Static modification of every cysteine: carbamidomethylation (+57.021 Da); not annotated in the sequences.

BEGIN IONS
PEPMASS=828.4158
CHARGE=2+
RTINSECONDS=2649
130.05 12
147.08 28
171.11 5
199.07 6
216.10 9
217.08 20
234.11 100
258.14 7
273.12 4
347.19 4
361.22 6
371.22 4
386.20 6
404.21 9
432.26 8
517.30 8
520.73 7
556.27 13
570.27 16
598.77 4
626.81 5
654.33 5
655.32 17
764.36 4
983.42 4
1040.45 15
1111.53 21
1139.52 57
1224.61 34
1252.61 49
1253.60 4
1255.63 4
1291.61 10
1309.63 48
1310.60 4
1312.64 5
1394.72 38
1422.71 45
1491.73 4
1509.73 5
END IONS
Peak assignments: no assignments
Putative peptide: unidentified
Neutral mass: 1654.817 Da

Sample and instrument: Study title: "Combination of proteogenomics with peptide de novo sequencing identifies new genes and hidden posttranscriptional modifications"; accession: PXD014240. Species of origin: Sordaria macrospora. Conditions of this sample: strain: R19027 (wild type); genotype: wild type; genome: PRJNA391581; material: mycelium; time: 7 days; medium: BMM liquid medium; method: trypsin digestion, pH 8. Digestion: trypsin.